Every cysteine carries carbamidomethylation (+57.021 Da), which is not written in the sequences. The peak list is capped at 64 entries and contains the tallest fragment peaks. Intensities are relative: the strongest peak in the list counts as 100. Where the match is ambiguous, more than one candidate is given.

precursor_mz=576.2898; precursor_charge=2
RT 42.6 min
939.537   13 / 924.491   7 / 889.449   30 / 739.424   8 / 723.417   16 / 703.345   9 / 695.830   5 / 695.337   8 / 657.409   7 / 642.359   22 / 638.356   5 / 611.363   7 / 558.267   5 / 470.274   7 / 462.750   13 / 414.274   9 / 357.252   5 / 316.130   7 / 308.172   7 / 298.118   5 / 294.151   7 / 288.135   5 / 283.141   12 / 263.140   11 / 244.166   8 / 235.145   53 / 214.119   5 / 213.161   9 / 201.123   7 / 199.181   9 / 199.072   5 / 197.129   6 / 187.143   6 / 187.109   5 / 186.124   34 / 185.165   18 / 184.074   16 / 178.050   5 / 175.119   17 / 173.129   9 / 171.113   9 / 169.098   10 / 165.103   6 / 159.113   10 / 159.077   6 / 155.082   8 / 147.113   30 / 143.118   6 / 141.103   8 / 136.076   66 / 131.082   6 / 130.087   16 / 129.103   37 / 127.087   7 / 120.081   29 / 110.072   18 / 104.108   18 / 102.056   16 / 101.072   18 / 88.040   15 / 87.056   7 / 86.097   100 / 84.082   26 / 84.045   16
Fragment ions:
imm. E-H2O	84.045
imm. K-NH3	84.082
imm. L/I	86.097
imm. E	102.056
y1-H2O	129.103
y1-NH3	130.087
imm. Y	136.076
y1	147.113
a2	235.145
b2	263.140
y3	357.252
y4	414.274
y6	703.345
y8	889.449
Sequence: YVSVCEGPLK - 0.99
Protein match: RAB7A-interacting MON1-CCZ1 complex subunit 1 (RIMOC1, A6NDU8)
Protein positions: 264-273
Taxon: Homo sapiens
Order not shown by the fragments: Y1-V2, S3-V4, C5-E6, P8-L9

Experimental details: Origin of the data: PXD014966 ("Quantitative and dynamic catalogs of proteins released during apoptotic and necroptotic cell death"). Organism(s): Homo sapiens. Proteolysis: trypsin. The fragmentation method was HCD.